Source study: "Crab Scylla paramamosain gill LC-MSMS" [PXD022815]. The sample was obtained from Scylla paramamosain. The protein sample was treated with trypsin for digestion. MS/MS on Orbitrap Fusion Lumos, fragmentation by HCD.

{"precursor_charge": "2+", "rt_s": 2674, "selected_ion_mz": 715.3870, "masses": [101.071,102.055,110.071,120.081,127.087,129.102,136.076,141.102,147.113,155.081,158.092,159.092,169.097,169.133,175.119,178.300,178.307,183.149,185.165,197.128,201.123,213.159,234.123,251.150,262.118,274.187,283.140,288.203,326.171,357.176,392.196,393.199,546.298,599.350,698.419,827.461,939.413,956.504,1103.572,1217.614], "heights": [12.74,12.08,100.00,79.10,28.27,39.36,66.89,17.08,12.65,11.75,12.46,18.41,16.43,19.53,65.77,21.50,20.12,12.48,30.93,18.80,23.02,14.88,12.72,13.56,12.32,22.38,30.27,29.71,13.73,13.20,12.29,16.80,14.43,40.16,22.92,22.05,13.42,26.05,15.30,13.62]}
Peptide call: IVNFEEVPVEVR
How sure: very high
Elemental formula: C65H104N16O20 | Precursor error: -1.3 ppm | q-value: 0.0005 | Organism: Scylla paramamosain | Observed mass: 1428.759 Da | Order not fixed by the main ion series: I1-V2, P8-E10
Peak labels: {"120.081": "F immonium", "175.119": "y1+", "599.350": "y5+", "185.165": "a2+", "956.504": "y8+", "698.419": "y6+", "274.187": "y2+", "827.461": "y7+", "1103.572": "y9+", "213.159": "b2+", "326.171": "int EVP", "1217.614": "y10+", "158.092": "y1-NH3+", "102.055": "E immonium"}